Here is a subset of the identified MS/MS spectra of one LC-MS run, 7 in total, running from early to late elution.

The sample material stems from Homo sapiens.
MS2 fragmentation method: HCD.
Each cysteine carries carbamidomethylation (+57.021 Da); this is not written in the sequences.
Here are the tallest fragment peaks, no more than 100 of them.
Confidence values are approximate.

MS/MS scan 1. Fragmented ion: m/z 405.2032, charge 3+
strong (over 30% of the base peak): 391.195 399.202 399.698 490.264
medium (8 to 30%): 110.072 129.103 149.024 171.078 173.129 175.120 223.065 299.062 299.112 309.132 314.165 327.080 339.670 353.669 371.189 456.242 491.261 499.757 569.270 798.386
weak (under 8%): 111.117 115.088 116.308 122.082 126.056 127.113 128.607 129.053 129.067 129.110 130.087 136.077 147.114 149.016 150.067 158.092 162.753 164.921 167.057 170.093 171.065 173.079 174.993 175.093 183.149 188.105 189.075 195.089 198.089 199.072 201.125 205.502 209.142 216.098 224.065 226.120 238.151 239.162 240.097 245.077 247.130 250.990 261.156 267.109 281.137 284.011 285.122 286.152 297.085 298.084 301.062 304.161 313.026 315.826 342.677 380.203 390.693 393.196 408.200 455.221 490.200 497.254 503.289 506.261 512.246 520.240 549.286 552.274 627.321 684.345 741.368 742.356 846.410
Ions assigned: y1 +R 175.120, y2 +E 304.161, y3 +S 391.195, y4 +V 490.264, y5 +H 627.321, y5^2 314.165, y6 +G 684.345, y6^2 342.677, y7 +G 741.368, y7^2 371.189, y8 +G 798.386, y8^2 399.698, y9^2 +L 456.242, y10^2 +S 499.757, b2 +QS 216.098, b11^2 520.240, y1-NH3 158.092, y2-H2O 286.152, y8-H2O^2 390.693, b2-H2O 198.089, b2-NH3 199.072, b3-H2O 285.122, b5-H2O 455.221, b6-H2O 512.246, b7-H2O 569.270, b8-H2O^2 353.669, a2 188.105, precursor-H2O^3 399.202, SL-CO internal 173.129, GH internal 195.089, SL internal 201.125, GGGH internal 309.132, immonium H 110.072
Top candidate: QSSLGGGHVSER - firm, 99%
Precursor error: +2.5 ppm
Measured neutral mass: 1212.588 Da
Stretches of unproven order: Q1-S2

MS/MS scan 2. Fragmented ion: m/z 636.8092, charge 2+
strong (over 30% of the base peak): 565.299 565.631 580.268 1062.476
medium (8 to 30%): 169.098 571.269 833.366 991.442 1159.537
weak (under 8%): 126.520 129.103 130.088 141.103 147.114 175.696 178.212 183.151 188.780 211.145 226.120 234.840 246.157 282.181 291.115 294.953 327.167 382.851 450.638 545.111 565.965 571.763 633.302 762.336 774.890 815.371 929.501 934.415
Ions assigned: y2 +AR 246.157, y6 762.336, y7 +A 833.366, y8 +T 934.415, y9 +G 991.442, y10 +A 1062.476, y11 +P 1159.537, y11^2 580.268, b2 +IP 211.145, b3 +A 282.181, y11-H2O^2 571.269, a2 183.151, PA-CO internal 141.103, PA internal 169.098, PAG internal 226.120, PAGT internal 327.167
Top candidate: IPAGTAEEEEAR - firm, 99%
Precursor error: +3.5 ppm
Measured neutral mass: 1271.604 Da
Stretches of unproven order: A11-R12

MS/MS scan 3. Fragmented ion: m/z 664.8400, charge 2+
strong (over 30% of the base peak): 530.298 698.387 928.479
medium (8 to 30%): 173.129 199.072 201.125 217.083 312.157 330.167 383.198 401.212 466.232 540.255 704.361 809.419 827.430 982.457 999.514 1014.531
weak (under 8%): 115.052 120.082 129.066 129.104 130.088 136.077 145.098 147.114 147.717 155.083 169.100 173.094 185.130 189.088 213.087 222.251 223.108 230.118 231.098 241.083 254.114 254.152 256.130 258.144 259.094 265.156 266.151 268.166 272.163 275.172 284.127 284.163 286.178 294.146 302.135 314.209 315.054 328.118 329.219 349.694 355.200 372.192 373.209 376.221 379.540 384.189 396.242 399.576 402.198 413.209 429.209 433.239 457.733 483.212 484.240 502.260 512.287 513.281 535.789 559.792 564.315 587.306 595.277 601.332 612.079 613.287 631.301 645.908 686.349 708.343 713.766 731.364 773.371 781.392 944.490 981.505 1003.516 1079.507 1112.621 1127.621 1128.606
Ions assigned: y1 +K 147.114, y2 +Q 275.172, y3 +T 376.221, y4 +G 433.239, y5 +P 530.298, y6 +A 601.332, y7 +P 698.387, y7^2 349.694, y8 +E 827.430, y9 +T 928.479, y10 +A 999.514, b2 +ES 217.083, b3 +L 330.167, b4 +A 401.212, b5 +T 502.260, b6 +E 631.301, y1-H2O 129.104, y1-NH3 130.088, y2-NH3 258.144, y5-H2O 512.287, y8-H2O 809.419, y10-H2O 981.505, b2-H2O 199.072, b3-H2O 312.157, b4-H2O 383.198, b5-H2O 484.240, b6-H2O 613.287, a2 189.088, a4 373.209, AT-CO internal 145.098, PG internal 155.083, PA internal 169.100, AT internal 173.094, SL-CO internal 173.129, LA internal 185.130, SL internal 201.125, TE-H2O internal 213.087, TE internal 231.098, SLA-H2O internal 254.152, PGT internal 256.130, PAP internal 266.151, LAT-H2O internal 268.166, SLA internal 272.163, ATE-H2O internal 284.127, LAT internal 286.178, ATE internal 302.135, PGTQ internal 384.189
Top candidate: ESLATEPAPGTQK - firm, 99%
Precursor error: +2.6 ppm
Measured neutral mass: 1327.665 Da
Stretches of unproven order: E1-S2

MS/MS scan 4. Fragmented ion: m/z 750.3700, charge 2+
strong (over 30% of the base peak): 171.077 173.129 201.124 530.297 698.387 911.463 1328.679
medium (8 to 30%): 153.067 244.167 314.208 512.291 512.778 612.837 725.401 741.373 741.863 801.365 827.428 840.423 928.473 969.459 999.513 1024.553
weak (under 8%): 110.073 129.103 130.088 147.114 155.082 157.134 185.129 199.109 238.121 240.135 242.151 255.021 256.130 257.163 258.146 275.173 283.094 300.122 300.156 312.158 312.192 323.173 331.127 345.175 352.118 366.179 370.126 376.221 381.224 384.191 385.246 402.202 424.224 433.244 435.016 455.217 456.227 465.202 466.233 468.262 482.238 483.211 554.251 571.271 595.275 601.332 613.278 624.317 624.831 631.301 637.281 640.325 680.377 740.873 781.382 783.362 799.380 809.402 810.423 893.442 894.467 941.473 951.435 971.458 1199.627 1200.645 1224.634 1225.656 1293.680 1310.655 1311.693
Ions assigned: y1 +K 147.114, y2 +Q 275.173, y3 +T 376.221, y4 +G 433.244, y5 +P 530.297, y6 +A 601.332, y7 +P 698.387, y8 +E 827.428, y9 +T 928.473, y10 +A 999.513, y12 +SL 1199.627, y13 +E 1328.679, y1-H2O 129.103, y1-NH3 130.088, y2-H2O 257.163, y2-NH3 258.146, y5-H2O 512.291, y7-H2O 680.377, y9-NH3 911.463, y9-NH3^2 456.227, y13-H2O 1310.655, b2-H2O 283.094, b3-H2O 370.126, b4-H2O 483.211, b5-H2O 554.251, precursor-H2O^2 741.373, precursor-NH3^2 741.863, PGT-H2O internal 238.121, PGT internal 256.130, PAPG internal 323.173, PGTQ internal 384.191, PAPGT internal 424.224
Top candidate: [Acetyl]-EESLATEPAPGTQK - firm, 99%
Precursor error: +6.9 ppm
Measured neutral mass: 1498.725 Da
Stretches of unproven order: S3-L4

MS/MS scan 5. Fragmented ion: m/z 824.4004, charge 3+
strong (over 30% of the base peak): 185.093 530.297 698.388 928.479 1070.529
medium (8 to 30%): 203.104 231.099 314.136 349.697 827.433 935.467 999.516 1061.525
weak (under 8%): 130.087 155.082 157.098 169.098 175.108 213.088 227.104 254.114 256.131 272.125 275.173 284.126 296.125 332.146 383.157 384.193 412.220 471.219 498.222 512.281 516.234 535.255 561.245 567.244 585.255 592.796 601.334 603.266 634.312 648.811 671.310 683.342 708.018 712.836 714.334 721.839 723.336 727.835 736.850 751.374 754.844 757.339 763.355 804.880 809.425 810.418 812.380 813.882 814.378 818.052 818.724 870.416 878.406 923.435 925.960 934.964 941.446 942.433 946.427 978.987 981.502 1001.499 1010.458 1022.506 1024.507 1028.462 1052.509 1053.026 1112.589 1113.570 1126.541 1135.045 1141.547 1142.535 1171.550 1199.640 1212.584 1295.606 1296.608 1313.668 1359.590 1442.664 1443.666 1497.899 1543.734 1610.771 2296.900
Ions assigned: y2 +QK 275.173, y5 +PGT 530.297, y6 +A 601.334, y7 +P 698.388, y7^2 349.697, y8 +E 827.433, y9 +T 928.479, y10 +A 999.516, y11 +L 1112.589, y12 +S 1199.640, y18^2 934.964, y21^2 +PSS 1070.529, y22^2 +E 1135.045, b2 +TT 203.104, b3 +E 332.146, b5 +PS 516.234, b6 +S 603.266, b13 1359.590, b14^2 +L 736.850, b15 +A 1543.734, y1-NH3 130.087, y5-H2O 512.281, y8-H2O 809.425, y10-H2O 981.502, y18-H2O^2 925.960, y21-H2O^2 1061.525, y22-NH3^2 1126.541, b2-H2O 185.093, b3-H2O 314.136, b5-H2O 498.222, b6-H2O 585.255, b14-H2O^2 727.835, b15-H2O^2 763.355, b16-H2O^2 813.882, b16-NH3^2 814.378, b17-H2O^2 878.406, a2 175.108, precursor-NH3^3 818.724, PG internal 155.082, PA internal 169.098, TE-H2O internal 213.088, EP internal 227.104, TE internal 231.099, PSS-H2O internal 254.114, PGT internal 256.131, PSS internal 272.125, PEG internal 284.126, PGTQ internal 384.193, PEGK internal 412.220, y18^2 M+1 935.467
Top candidate: TTEPSSPEGKEESLATEPAPGTQK - firm, 99%
Precursor error: +3.3 ppm
Measured neutral mass: 2470.179 Da
Stretches of unproven order: P4-S5, P7-E12, P20-T22, Q23-K24

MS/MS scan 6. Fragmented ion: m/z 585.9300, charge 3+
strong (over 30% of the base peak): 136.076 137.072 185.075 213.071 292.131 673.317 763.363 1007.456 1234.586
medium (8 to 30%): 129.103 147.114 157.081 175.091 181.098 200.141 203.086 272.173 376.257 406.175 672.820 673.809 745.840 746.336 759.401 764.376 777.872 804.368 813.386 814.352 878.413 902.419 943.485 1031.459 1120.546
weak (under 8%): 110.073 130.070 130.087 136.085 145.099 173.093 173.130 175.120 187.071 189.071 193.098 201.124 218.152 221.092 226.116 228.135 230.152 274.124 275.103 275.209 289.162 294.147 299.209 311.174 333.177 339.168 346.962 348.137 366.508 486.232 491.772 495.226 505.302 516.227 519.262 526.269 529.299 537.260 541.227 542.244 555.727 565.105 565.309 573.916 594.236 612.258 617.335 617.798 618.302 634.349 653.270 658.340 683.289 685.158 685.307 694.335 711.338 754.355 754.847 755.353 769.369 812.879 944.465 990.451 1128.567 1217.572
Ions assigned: y1 +K 147.114, y2 +K 275.209, y3 +T 376.257, y4 +E 505.302, y5 +E 634.349, y7 +DE 878.413, y8 +E 1007.456, y9 +I 1120.546, y10 +N 1234.586, y10^2 617.798, y12^2 +YQ 763.363, y1-H2O 129.103, y1-NH3 130.087, y8-H2O^2 495.226, y10-NH3 1217.572, y11-H2O^2 672.820, y11-NH3^2 673.317, y12-H2O^2 754.355, y12-NH3^2 754.847, b2-H2O 213.071, a2 203.086, YQN internal 406.175, YQNI internal 519.262, immonium Y 136.076, y10^2 M+1 618.302, y12-NH3^2 M+1 755.353
Top candidate: [Acetyl]-MGYQNIEDEEETKK - firm, 99%
Precursor error: +0.7 ppm
Measured neutral mass: 1754.768 Da
Stretches of unproven order: M1-G2, Y3-Q4, D8-E9

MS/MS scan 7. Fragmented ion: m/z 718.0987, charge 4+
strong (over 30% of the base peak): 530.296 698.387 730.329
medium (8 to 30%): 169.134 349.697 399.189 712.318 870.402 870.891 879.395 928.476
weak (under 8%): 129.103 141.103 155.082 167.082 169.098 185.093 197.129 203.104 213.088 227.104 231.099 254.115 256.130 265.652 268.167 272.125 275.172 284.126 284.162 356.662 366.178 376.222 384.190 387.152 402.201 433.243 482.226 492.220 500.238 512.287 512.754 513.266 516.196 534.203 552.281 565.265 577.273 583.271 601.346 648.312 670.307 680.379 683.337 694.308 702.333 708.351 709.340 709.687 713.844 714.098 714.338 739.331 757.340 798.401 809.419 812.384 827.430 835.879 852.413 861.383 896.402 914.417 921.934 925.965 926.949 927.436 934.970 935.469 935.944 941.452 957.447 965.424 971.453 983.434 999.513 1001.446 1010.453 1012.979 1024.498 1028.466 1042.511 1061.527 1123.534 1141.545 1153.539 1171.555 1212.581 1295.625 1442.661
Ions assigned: y2 +QK 275.172, y3 +T 376.222, y4 +G 433.243, y5 +P 530.296, y5^2 265.652, y7 +PA 698.387, y7^2 349.697, y8 +E 827.430, y9 +T 928.476, y10 +A 999.513, y18^2 934.970, b2 +PV 197.129, b3 +S 284.162, b4 +D 399.189, b5 +T 500.238, b7 +TE 730.329, b9 +PS 914.417, b10 +S 1001.446, b16^2 835.879, b17^2 +S 879.395, b18^2 +L 935.944, b19^2 +A 971.453, y1-H2O 129.103, y5-H2O 512.287, y5-NH3 513.266, y7-H2O 680.379, y8-H2O 809.419, y18-H2O^2 925.965, y21-H2O^2 1061.527, b5-H2O 482.226, b6-H2O 583.271, b7-H2O 712.318, b9-H2O 896.402, b10-H2O 983.434, b20-H2O^2 1012.979, a2 169.134, a7 702.333, precursor-NH3^4 713.844, PA-CO internal 141.103, PG internal 155.082, PS-H2O internal 167.082, PA internal 169.098, PS internal 185.093, TT internal 203.104, TE-H2O internal 213.088, EP internal 227.104, TE internal 231.099, PSS-H2O internal 254.115, PGT internal 256.130, PSS internal 272.125, PEG internal 284.126, PGTQ internal 384.190, PAPGTQ internal 552.281, PEGKEE internal 670.307, precursor-NH3^4 M+1 714.098, y18^2 M+1 935.469
Top candidate: PVSDTTEPSSPEGKEESLATEPAPGTQK - firm, 99%
Precursor error: +5.0 ppm
Measured neutral mass: 2868.366 Da
Stretches of unproven order: P1-V2, T6-E7, P8-S9, P11-E16, P22-A23, Q27-K28